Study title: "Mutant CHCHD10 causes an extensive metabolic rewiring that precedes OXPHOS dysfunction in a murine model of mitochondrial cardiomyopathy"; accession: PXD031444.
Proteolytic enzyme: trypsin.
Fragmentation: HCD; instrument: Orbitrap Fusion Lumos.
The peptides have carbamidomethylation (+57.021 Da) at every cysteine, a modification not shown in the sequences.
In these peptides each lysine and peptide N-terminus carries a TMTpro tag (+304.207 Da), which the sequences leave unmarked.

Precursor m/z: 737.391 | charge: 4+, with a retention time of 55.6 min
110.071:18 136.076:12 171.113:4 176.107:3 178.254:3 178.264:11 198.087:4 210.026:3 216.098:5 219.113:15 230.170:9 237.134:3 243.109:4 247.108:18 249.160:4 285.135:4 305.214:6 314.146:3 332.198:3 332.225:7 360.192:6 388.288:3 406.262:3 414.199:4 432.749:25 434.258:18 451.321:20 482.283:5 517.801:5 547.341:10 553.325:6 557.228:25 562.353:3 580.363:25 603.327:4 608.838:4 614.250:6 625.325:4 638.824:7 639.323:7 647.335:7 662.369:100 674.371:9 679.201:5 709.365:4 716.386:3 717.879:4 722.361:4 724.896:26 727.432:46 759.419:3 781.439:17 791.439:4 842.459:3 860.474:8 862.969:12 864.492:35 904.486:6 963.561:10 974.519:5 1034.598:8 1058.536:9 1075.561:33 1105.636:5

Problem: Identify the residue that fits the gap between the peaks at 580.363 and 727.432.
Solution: Gap: 147.069 | Match: phenylalanine (F) | Residue mass: 147.068

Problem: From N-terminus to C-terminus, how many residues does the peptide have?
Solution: Peptide length = 20 residues.

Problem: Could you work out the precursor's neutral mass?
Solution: The m/z less the proton mass (1.00728), all multiplied by 4, is 2945.535 Da.

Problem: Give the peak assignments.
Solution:
ion	m/z
y_1	451.32
y_2	580.36
y_3	727.43
y_4	864.49
y_4++	432.75
y_5	963.56
y_5++	482.28
y_6	1034.60
y_6++	517.80
y_7	1105.64
y_7++	553.33
y_9++	674.37
y_10++	724.90
y_11++	781.44
y_12++	862.97
b_1	434.26
b_2	547.34
b_3	662.37
b_4	759.42
b_5	860.47
b_6	974.52
y_2-H2O	562.35
y_8-NH3++	608.84
y_10-NH3++	716.39
y_13-H2O++	904.49
b_5-H2O	842.46
a_1	406.26
AV internal	171.11
TN-H2O internal	198.09
TN internal	216.10
VH internal	237.13
NQ internal	243.11
HF internal	285.14
NQA internal	314.15
imm(H)	110.07
imm(Y)	136.08
whole tag	305.21

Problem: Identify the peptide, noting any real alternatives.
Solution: ELDPTNM[+15.9949]TYITNQAAVHFEK (prob. 90%)

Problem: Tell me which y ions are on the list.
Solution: y1, y2, y3, y4, y5, y6, y7, y9, y10, y11 and y12.

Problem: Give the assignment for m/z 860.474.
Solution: For m/z 860.474, the assignment is b_5: the first 5 residues (ELDPT), charge 1+.

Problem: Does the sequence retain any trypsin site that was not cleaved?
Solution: Zero.